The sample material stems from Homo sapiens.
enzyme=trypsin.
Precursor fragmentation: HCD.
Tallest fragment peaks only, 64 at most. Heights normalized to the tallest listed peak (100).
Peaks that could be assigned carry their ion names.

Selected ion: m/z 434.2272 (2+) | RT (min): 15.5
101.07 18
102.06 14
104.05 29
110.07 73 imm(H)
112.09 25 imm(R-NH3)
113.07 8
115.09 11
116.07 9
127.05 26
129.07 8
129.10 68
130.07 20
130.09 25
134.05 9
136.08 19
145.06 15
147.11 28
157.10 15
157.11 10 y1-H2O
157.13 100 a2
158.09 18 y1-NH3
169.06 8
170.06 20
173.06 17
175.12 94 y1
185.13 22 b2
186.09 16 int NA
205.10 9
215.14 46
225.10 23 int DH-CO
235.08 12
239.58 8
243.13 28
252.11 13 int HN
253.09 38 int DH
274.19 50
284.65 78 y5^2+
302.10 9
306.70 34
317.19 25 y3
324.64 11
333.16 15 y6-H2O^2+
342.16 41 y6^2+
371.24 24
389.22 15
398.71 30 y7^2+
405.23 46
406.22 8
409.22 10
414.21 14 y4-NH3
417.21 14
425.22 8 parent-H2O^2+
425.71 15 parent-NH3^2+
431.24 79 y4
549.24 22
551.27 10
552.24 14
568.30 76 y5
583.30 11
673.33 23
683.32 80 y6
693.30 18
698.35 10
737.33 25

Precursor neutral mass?
(m/z − 1.00728) × 2 = 866.440 Da.

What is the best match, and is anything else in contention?
ALDHNAAR
Certainty: 99%
Competing matches: none close

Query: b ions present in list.
b2.

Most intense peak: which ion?
At m/z 157.13 the ion is a2, which denotes the first 2 residues (AL), charge 1+, minus CO.

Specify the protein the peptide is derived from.
AT-rich interactive domain-containing protein 1B (ARID1B, Q8NFD5), residues 1780 to 1787.

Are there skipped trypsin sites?
None were missed.